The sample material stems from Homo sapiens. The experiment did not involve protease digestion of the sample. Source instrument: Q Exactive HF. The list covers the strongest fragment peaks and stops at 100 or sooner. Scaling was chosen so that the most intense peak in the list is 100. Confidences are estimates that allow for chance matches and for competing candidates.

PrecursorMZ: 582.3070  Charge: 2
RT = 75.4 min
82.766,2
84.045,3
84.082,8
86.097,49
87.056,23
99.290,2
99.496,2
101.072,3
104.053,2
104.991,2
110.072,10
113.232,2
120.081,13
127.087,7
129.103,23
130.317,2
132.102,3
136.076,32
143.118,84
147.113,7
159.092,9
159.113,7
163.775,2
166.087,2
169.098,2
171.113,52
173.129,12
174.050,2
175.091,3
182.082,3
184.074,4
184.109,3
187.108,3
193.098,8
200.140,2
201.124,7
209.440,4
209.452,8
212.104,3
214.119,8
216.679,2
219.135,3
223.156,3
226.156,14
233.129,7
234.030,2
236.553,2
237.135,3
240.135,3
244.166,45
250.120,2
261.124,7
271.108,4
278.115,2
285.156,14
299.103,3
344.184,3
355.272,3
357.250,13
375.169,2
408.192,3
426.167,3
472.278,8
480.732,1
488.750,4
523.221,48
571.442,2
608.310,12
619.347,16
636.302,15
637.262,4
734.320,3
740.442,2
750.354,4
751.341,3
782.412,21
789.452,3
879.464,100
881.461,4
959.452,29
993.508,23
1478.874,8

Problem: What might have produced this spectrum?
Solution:
1) AVNPYFDIPK, 0.99

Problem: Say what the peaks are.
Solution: 84.082: imm K-NH3, 86.097: imm L/I, 87.056: imm N, 120.081: imm F, 129.103: y1-H2O, 136.076: imm Y, 143.118: a2, 147.113: y1, 171.113: b2, 184.109: int(NP-CO), 212.104: int(NP), 214.119: int(VN), 226.156: y2-H2O, 233.129: int(PY-CO), 244.166: y2, 261.124: int(PY), 285.156: b3, 357.250: y3, 375.169: int(NPY), 408.192: int(PYF), 426.167: int(YFD), 472.278: y4, 523.221: int(PYFD), 619.347: y5, 636.302: int(PYFDI), 782.412: y6, 879.464: y7, 993.508: y8